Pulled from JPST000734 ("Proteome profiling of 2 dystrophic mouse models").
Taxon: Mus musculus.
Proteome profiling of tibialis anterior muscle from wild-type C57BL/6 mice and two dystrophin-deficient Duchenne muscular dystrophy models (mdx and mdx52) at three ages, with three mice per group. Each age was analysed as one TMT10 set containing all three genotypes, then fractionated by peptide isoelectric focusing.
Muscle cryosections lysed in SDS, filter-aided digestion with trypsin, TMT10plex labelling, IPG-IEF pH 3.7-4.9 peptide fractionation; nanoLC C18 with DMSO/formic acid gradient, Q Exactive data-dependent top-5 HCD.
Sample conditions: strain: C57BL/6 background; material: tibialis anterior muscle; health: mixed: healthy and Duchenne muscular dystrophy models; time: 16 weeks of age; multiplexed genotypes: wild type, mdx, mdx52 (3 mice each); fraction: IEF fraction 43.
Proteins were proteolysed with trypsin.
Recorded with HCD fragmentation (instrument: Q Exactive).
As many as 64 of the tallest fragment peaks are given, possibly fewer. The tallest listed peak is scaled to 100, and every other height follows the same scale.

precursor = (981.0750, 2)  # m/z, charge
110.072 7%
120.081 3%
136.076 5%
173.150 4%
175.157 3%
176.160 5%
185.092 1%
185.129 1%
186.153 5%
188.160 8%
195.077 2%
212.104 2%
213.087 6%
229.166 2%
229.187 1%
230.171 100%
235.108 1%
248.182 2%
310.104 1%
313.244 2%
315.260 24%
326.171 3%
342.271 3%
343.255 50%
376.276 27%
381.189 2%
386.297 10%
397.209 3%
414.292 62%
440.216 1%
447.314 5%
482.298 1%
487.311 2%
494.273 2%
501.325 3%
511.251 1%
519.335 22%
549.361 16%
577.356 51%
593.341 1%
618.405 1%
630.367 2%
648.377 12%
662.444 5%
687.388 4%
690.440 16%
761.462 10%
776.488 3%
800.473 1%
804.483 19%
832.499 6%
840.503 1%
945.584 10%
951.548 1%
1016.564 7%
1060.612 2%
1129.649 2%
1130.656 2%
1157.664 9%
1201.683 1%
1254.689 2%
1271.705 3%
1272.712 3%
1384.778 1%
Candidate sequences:
  (tmt)-LAYINPDLALEE(me)K(tmt)	very likely
Mods: a TMT 6/10/11-plex tag on the N-terminus, methylation on E12 and a TMT 6/10/11-plex tag on K13 | Molecular formula: C85[13C]8H151N17[15N]2O26 | Mass error: +3.5 ppm | Backbone bonds with an ion: 12 of 12 | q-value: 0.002 | From protein: Stress-induced-phosphoprotein 1 (Stip1, Q60864) | Residues the ladder does not order: none
Peak labels: 376.276 = y(1); 519.335 = y(2); 648.377 = y(3); 761.462 = y(4); 832.499 = y(5); 945.584 = y(6); 1060.612 = y(7); 1157.664 = y(8); 1271.705 = y(9); 1384.778 = y(10); 343.255 = b(1); 414.292 = b(2); 577.356 = b(3); 690.440 = b(4); 804.483 = b(5); 1016.564 = b(7); 1129.649 = b(8); 501.325 = y(2)-H2O; 630.367 = y(3)-H2O; 1254.689 = y(9)-NH3; 315.260 = a(1); 386.297 = a(2); 549.361 = a(3); 662.444 = a(4); 776.488 = a(5); 185.092 = int. PD-CO; 185.129 = int. LA; 212.104 = int. NP; 213.087 = int. PD; 235.108 = int. AY; 326.171 = int. PDL; 397.209 = int. PDLA; 440.216 = int. INPD; 136.076 = imm. Y; 230.171 = whole tag; 1130.656 = b(8) isotope; 1272.712 = y(9) isotope